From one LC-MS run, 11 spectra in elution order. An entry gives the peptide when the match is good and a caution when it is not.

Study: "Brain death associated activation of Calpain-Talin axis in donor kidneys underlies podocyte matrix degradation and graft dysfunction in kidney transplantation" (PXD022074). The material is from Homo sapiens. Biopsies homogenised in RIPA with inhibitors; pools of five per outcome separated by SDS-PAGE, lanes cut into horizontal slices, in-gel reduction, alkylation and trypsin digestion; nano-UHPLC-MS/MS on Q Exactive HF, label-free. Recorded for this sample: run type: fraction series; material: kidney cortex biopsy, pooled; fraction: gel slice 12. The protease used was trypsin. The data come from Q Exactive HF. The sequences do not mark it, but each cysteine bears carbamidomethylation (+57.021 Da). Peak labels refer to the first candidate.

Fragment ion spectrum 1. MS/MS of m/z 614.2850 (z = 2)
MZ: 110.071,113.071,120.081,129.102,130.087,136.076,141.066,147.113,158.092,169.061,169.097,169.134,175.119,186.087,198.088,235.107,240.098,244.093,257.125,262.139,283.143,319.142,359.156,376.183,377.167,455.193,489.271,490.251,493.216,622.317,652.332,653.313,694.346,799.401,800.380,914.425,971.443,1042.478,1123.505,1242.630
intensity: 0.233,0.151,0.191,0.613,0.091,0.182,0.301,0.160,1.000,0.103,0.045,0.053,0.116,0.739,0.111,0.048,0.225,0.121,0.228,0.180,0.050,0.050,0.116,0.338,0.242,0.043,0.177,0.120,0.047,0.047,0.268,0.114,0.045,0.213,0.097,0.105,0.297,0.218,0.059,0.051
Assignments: immonium F 120.08, y1-H2O 129.10, y1-NH3 130.09, immonium Y 136.08, y1 147.11, a2 158.09, b2-NH3 169.06, b2 186.09, b3-NH3 240.10, internal AGN[Deamidated] 244.09, b3 257.13, y2 262.14, y3-NH3 359.16, y3 376.18, y4 489.27, y5 652.33, y6 799.40, y7 914.43, y8 971.44, y9 1042.48
Peptide matches:
* NAAGN[Deamidated]FYINDK: low, 60%
* NAAGNFYIN[Deamidated]DK: very low, 35%
The fragments leave the site open.
Protein's organism: Homo sapiens

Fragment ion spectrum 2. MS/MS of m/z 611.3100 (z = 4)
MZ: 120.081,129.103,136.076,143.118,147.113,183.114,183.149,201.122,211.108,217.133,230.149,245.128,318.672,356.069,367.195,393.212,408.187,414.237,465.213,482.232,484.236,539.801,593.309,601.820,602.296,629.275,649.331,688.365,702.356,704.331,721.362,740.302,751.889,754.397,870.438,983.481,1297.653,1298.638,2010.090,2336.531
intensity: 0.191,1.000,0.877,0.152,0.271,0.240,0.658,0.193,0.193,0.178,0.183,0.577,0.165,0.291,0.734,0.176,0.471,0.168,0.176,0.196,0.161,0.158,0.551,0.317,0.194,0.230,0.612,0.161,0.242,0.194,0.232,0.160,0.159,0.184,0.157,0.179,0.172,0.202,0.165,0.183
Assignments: y1-H2O 129.10, immonium Y 136.08, y1 147.11, a2 201.12, b2-H2O 211.11, b7-H2O 2+ 408.19, b4-H2O 482.23, y5 593.31, b5-H2O 629.28, y12 2+ 649.33, y6-NH3 704.33, y6 721.36, y14 2+ 754.40, y8 983.48, y12 1297.65
Peptide matches:
* EVDRM[Oxidation]VSTPIGGLSYVQGCTKK selected as M+1: fairly high, 90%
Mods: oxidation on M5 | Molecular formula: C103H173N29O35S2 | Backbone bonds with an ion: 6 of 21 | Protein's organism: Homo sapiens

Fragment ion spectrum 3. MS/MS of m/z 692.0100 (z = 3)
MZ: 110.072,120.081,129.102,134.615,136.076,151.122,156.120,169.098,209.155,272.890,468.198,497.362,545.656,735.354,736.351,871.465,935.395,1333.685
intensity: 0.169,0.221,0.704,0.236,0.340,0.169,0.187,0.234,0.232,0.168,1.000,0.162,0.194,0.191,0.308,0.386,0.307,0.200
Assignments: immonium F 120.08, b2-NH3 169.10, y8 2+ 468.20, b9 871.47, y8 935.40, b14-NH3 1333.69
Peptide matches:
* KGFIGPGVDVPAPDM[Oxidation]NTGER selected as M+1: low, 60%
* other: low, 40%

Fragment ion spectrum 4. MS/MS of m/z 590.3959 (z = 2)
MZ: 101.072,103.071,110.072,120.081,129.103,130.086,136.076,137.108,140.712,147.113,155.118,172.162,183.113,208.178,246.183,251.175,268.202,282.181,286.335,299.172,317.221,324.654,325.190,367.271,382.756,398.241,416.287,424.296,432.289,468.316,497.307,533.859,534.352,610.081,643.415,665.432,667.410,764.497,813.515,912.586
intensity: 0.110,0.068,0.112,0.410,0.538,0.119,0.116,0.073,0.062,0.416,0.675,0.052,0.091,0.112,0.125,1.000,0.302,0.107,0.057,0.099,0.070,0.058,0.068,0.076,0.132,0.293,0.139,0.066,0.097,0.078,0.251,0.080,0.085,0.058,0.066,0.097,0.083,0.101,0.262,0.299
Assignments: immonium Q 101.07, y1-H2O 129.10, y1-NH3 130.09, y1 147.11, y2 246.18, b2-NH3 251.18, b2 268.20, internal GLQ 299.17, y3 317.22, b3 367.27, b7 2+ 382.76, internal VGLQ 398.24, y4 416.29, b4 424.30, b8 2+ 432.29, y6 643.42, b6 665.43, b7 764.50, y8 813.52, y9 912.59
Peptide matches:
* [Delta:H(2)C(2)]-LKVGLQVVAVK: fairly high, 85%
* other: very low, 15%
Mods: an acetaldehyde adduct on the N-terminus | Backbone bonds with an ion: 9 of 10 | Protein's organism: Homo sapiens

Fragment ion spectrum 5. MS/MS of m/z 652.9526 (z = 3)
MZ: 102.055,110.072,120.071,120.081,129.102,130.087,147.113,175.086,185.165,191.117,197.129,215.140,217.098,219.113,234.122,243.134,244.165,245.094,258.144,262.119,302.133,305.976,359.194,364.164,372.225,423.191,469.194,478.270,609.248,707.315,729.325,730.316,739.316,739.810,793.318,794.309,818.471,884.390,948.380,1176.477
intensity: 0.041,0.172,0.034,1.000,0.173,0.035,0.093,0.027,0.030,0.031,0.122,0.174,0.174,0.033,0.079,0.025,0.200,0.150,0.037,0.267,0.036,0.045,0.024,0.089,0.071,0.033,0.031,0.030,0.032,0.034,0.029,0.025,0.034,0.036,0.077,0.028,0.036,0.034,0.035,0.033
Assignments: immonium E 102.06, immonium H 110.07, immonium F 120.08, y1-H2O 129.10, y1-NH3 130.09, y1 147.11, internal FA-CO 191.12, internal FA 219.11, a2 234.12, b2-NH3 245.09, y2-H2O 258.14, b2 262.12, internal SDV 302.13, y3-CH4SO 359.19, y3 423.19, y5 609.25, y12-CH4SO 2+ 707.32, y12-H2O 2+ 730.32, y12 2+ 739.32, y6-H2O 793.32, y6-NH3 794.31, y7-CH4SO 884.39, y7 948.38, y9 1176.48
Peptide matches:
* FNFASDVLDHW[Oxidation]ADM[Oxidation]EK: low, 40%
* other: low, 60%

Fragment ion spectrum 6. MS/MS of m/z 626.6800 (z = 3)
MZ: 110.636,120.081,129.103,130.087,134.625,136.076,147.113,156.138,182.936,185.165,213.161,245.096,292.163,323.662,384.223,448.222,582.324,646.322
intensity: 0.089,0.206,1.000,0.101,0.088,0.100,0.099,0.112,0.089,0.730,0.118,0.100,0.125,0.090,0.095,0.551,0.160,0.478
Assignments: immonium F 120.08, y1-H2O 129.10, y1-NH3 130.09, immonium Y 136.08, y1 147.11, a2 185.17, b2 213.16, internal PM[Oxidation] 245.10, internal YK 292.16, y6 2+ 323.66, y4-CH4SO 384.22, y4 448.22, y6-CH4SO 582.32, y6 646.32
Peptide matches:
* LVEQYKLPFLPTPM[Oxidation]GK selected as M+1: medium, 70%
* other: very low, 30%

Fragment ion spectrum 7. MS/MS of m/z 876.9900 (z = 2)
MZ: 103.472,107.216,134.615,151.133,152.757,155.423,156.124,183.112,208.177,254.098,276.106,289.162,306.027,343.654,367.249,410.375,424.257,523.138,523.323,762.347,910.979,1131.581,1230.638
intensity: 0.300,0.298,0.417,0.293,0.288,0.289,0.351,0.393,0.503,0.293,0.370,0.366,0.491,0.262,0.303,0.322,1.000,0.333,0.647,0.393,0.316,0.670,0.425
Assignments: b2 183.11, y2 289.16, b4 424.26, b5 523.32, y7 762.35, y11 1131.58, y12 1230.64
Peptide matches:
* [Delta:H(2)C(2)]-VGLQVVAVKAPGFGDNR: very low, 35%
* other: medium, 65%

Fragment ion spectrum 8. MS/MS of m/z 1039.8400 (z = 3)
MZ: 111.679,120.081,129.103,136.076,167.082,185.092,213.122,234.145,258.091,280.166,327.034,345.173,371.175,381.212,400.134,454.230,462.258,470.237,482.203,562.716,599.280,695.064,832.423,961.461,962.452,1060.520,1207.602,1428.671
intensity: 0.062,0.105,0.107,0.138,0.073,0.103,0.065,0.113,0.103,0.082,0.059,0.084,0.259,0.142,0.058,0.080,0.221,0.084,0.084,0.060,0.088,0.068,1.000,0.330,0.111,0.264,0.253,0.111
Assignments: immonium F 120.08, y1-H2O 129.10, immonium Y 136.08, internal SP-H2O 167.08, internal SP 185.09, y2 234.15, internal PC 258.09, y3-H2O 345.17, internal PCI 371.18, b5-H2O 454.23, y4 462.26, y7 832.42, y8 961.46, y9 1060.52, y10 1207.60
Peptide matches:
* SSPSLTILAGGKCDDSVGYFVEPCIVESK selected as M+2: low, 60%
* other: low, 40%

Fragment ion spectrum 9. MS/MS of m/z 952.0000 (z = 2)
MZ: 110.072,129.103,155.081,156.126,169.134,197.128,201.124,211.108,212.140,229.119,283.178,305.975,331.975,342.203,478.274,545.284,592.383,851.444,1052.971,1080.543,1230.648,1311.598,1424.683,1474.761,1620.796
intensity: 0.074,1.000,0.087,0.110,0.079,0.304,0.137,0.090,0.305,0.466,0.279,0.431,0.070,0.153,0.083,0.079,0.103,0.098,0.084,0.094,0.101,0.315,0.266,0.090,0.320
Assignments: y1-H2O 129.10, b2 155.08, b3 283.18, y4 478.27, b6 592.38, y7 851.44, y9 1080.54, y11 1311.60, y12 1424.68, y14 1620.80
Peptide matches:
* [Delta:H(2)C(2)]-AGKPVICATQMLESMIK: very low, 35%
* other: medium, 65%

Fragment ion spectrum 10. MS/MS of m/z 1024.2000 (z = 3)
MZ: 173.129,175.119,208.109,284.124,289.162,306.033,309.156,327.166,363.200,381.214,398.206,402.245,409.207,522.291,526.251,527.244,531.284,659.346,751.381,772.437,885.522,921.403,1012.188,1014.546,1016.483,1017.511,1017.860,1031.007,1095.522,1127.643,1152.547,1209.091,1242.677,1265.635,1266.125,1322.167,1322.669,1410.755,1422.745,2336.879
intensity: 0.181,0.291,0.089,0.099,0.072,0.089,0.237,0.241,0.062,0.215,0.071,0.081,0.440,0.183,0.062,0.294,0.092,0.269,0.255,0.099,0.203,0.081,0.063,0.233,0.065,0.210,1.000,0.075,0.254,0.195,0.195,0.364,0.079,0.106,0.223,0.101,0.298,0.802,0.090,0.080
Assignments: y1 175.12, b2-H2O 208.11, b3-H2O 309.16, b3 327.17, b4-NH3 409.21, b5-NH3 522.29, y13 2+ 751.38, parent-NH3 3+ 1017.86, y21 2+ 1152.55, y22 2+ 1209.09, y23 2+ 1265.64, y23 2+ iso1 1266.13, y24 2+ 1322.17, b13-NH3 1322.67
Peptide matches:
* QPTVLILDEATSALDAESERVVQEALDR selected as M+2: fairly high, 90%
Mods: none | Molecular formula: C130H218N36O49 | Backbone bonds with an ion: 7 of 27 | Protein's organism: Homo sapiens

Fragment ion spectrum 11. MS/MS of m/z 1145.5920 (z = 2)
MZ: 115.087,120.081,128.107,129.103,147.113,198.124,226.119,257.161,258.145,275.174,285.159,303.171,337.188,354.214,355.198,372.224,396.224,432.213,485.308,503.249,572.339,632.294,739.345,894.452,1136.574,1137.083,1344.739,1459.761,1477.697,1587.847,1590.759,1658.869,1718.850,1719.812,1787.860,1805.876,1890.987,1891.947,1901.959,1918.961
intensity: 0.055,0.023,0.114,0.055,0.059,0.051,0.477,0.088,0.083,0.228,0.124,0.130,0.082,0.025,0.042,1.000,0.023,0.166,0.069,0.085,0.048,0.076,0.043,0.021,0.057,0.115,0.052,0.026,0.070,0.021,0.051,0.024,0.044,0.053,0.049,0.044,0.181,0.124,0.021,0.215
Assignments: immonium F 120.08, a1 128.11, y1-H2O 129.10, y1 147.11, internal PQ-CO 198.12, internal PQ 226.12, y2-H2O 257.16, y2-NH3 258.15, y2 275.17, b2-H2O 285.16, b2 303.17, y3-H2O 354.21, y3-NH3 355.20, y3 372.22, b3 432.21, y4 485.31, b4 503.25, y5 572.34, b5 632.29, b12 2+ 739.35, y15 2+ 894.45, parent-H2O 2+ 1136.57, parent-NH3 2+ 1137.08, y11 1344.74, b12 1477.70, y13 1587.85, b13 1590.76, y14 1658.87, b14 1718.85, b15-H2O 1787.86, b15 1805.88, b16-NH3 1901.96, b16 1918.96
Peptide matches:
* [Acetyl]-LFEAEAQDLFRDIQSLPQK: fairly high, 85%
* other: very low, 15%
Mods: acetylation on the N-terminus | Molecular formula: C103H160N26O33 | Backbone bonds with an ion: 13 of 18 | Protein's organism: Homo sapiens